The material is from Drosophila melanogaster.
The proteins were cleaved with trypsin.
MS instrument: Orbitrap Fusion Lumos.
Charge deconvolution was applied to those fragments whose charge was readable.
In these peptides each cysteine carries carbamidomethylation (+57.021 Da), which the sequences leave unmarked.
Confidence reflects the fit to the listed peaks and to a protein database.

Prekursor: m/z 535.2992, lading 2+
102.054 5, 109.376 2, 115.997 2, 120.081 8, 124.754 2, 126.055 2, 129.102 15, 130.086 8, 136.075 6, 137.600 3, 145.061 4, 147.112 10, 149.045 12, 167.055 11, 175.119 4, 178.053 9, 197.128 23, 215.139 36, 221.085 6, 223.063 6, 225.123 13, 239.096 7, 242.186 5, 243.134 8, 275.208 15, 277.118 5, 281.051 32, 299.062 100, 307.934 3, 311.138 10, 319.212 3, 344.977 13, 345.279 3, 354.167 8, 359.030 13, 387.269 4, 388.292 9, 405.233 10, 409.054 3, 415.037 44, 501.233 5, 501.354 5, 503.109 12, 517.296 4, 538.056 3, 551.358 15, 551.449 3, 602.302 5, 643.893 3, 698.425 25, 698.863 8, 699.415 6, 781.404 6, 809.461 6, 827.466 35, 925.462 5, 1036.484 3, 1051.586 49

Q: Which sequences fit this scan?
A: ELEFYLKK
P(correct): 99%

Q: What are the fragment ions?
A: 102.054 (a1); 120.081 (imm(F)); 129.102 (y1-H2O); 130.086 (y1-NH3); 136.075 (imm(Y)); 147.112 (y1); 215.139 (a2); 225.123 (b2-H2O); 243.134 (b2); 275.208 (y2); 354.167 (b3-H2O); 388.292 (y3); 405.233 (y6-H2O++); 501.233 (b4-H2O); 551.358 (y4); 698.425 (y5); 809.461 (y6-H2O); 827.466 (y6)

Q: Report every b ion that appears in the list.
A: b2.

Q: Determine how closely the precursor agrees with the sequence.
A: By calculation the m/z is 535.3001, which means an error of -1.6 ppm.

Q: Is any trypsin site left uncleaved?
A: 1, namely after K7.